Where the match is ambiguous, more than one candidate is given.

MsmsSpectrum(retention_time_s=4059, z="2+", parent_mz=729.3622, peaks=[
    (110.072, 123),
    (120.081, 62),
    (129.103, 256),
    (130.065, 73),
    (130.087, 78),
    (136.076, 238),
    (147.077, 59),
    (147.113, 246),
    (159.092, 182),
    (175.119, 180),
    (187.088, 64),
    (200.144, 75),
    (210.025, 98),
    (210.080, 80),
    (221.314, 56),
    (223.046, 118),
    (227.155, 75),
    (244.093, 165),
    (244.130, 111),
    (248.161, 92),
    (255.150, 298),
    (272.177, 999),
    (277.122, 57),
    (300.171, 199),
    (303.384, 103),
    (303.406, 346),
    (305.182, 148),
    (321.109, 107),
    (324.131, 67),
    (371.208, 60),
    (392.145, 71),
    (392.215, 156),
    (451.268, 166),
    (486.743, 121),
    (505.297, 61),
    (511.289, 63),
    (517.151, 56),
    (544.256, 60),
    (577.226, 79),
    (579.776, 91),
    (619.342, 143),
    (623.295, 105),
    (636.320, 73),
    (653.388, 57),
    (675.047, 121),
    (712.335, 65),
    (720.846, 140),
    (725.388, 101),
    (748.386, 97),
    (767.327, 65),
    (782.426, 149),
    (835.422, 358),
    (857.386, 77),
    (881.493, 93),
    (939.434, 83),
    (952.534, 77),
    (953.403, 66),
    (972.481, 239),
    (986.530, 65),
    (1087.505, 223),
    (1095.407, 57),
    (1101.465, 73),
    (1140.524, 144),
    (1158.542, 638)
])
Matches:
1. WIADHSENLSGTK (fairly confident, 90%)
Calculated monoisotopic mass: 1456.6947 Da; Error: +10.4 ppm; Matched intensity: 58%; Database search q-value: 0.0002; From protein: NADH dehydrogenase [ubiquinone] 1 alpha subcomplex subunit 12 (ND-B17.2, Q9VQD7); Taxon: Drosophila melanogaster; Order not fixed by the main ion series: none
Peak identities:
m/z 110.07: imm(H)
m/z 129.10: y1-H2O
m/z 130.09: y1-NH3
m/z 147.11: y1
m/z 159.09: imm(W)
m/z 244.09: internal-EN
m/z 248.16: y2
m/z 272.18: a2
m/z 300.17: b2
m/z 305.18: y3
m/z 324.13: internal-ADH
m/z 371.21: b3
m/z 392.22: y4
m/z 486.74: y9^2
m/z 505.30: y5
m/z 544.26: y10^2
m/z 579.78: y11^2
m/z 619.34: y6
m/z 623.30: b5
m/z 636.32: y12^2
m/z 720.85: p-NH3^2
m/z 748.39: y7
m/z 835.42: y8
m/z 972.48: y9
m/z 1087.51: y10
m/z 1140.52: y11-H2O
m/z 1158.54: y11

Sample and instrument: Sample organism: Drosophila melanogaster. Digestion protease: trypsin. Tandem mass spectra were obtained by HCD.